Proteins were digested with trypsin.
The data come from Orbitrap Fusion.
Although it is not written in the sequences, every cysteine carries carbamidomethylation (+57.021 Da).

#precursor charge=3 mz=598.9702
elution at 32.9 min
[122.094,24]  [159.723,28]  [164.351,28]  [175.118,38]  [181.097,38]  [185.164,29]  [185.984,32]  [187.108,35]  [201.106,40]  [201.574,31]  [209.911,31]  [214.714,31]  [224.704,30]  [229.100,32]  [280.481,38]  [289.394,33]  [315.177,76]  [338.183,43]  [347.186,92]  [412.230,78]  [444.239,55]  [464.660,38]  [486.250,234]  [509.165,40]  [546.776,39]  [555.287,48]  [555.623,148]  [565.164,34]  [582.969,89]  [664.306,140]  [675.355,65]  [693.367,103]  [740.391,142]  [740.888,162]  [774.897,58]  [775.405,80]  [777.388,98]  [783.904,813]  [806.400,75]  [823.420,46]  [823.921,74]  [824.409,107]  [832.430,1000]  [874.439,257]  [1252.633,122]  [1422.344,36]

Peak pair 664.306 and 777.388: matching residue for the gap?
The difference is 113.082, which corresponds to leucine or isoleucine (L/I), residue mass 113.084.

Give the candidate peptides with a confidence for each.
MPSARPPSPPLSSWER, confident, 99%

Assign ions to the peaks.
175.118 y1 | 664.306 y5 | 777.388 y6 | 874.439 y7 | 486.250 y8^2 | 1252.633 y11 | 740.391 y13^2 | 783.904 y14^2 | 832.430 y15^2 | 555.287 y15^3 | 229.100 b2 | 824.409 b8 | 774.897 y14-H2O^2 | 823.420 y15-H2O^2 | 823.921 y15-NH3^2 | 806.400 b8-H2O | 201.106 a2 | 315.177 int SAR | 412.230 int PSAR | 740.888 y13^2 M+1 | 775.405 y14-H2O^2 M+1